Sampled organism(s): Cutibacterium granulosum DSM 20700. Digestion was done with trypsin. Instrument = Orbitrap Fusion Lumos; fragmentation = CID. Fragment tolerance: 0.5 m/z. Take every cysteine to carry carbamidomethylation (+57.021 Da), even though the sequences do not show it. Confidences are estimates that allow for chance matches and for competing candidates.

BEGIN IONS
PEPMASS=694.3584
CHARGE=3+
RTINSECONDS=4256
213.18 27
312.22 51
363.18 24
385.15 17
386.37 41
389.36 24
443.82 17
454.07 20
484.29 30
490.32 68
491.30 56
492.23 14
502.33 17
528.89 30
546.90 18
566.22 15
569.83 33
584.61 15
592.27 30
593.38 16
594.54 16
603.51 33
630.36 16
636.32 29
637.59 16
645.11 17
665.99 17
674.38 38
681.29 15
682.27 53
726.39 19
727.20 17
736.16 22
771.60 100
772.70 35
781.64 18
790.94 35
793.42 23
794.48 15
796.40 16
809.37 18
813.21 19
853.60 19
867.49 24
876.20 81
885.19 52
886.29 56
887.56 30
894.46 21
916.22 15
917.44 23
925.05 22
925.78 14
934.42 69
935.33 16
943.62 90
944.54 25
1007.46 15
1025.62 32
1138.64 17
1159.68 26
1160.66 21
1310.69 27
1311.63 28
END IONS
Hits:
#1 DVSTVQYTMIGDPALTLTR [almost certain]
PTMs: none
Elemental formula: C90H149N23O31S
Bonds covered: 13 of 18
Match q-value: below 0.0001
Precursor neutral mass: 2080.053 Da
Residues the ladder does not order: D1-V2, S3-V5, L17-R19
Fragment assignments: [(386.37, "y7 2+"), (389.36, "y3"), (443.82, "y8 2+"), (484.29, "b5-H2O"), (490.32, "y4"), (502.33, "b5"), (528.89, "y10 2+"), (569.83, "b10 2+"), (594.54, "y11 2+"), (603.51, "y5"), (630.36, "b6"), (645.11, "y12 2+"), (674.38, "y6"), (726.39, "y13 2+"), (771.60, "y7"), (772.70, "y7 13C"), (793.42, "b7"), (794.48, "b7 13C"), (796.40, "b15 2+"), (894.46, "b8"), (934.42, "y17 2+"), (943.62, "y9"), (944.54, "y9 13C"), (1025.62, "b9"), (1138.64, "b10"), (1310.69, "b12"), (1311.63, "b12 13C")]